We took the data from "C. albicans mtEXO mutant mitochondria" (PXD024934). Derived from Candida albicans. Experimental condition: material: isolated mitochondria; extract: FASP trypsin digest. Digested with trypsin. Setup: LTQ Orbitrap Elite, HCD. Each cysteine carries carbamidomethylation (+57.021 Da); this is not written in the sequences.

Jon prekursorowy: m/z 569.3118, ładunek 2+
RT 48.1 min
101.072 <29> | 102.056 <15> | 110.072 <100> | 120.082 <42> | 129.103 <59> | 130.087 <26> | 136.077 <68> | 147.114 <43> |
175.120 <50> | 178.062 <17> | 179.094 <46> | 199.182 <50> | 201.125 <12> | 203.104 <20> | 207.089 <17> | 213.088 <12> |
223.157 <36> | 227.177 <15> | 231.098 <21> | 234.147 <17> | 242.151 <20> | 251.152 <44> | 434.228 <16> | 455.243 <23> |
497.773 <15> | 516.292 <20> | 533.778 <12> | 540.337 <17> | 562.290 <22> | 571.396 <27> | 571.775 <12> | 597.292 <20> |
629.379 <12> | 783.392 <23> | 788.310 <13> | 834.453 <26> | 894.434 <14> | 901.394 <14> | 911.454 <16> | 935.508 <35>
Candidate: ILQSVYAESK (99%)
Modifications: none; Formula: C51H84N12O17; Matched intensity: 38%; Bond coverage: 6 of 9; Protein match: ER membrane protein complex subunit 2 (FOB64_006934, A0A8H6EZS1); Order not shown by the fragments: S4-V5, A7-E8
Peaks accounted for:
101.072 <29> (Q immonium) | 102.056 <15> (E immonium) | 110.072 <100> (unassigned) | 120.082 <42> (unassigned) | 129.103 <59> (y1-H2O) | 130.087 <26> (y1-NH3) | 136.077 <68> (Y immonium) | 147.114 <43> (y1) |
175.120 <50> (unassigned) | 178.062 <17> (unassigned) | 179.094 <46> (unassigned) | 199.182 <50> (a2) | 201.125 <12> (unassigned) | 203.104 <20> (unassigned) | 207.089 <17> (unassigned) | 213.088 <12> (unassigned) |
223.157 <36> (unassigned) | 227.177 <15> (b2) | 231.098 <21> (unassigned) | 234.147 <17> (y2) | 242.151 <20> (unassigned) | 251.152 <44> (unassigned) | 434.228 <16> (y4) | 455.243 <23> (unassigned) |
497.773 <15> (unassigned) | 516.292 <20> (unassigned) | 533.778 <12> (unassigned) | 540.337 <17> (unassigned) | 562.290 <22> (unassigned) | 571.396 <27> (unassigned) | 571.775 <12> (unassigned) | 597.292 <20> (y5) |
629.379 <12> (unassigned) | 783.392 <23> (y7) | 788.310 <13> (unassigned) | 834.453 <26> (unassigned) | 894.434 <14> (y8-NH3) | 901.394 <14> (unassigned) | 911.454 <16> (y8) | 935.508 <35> (unassigned)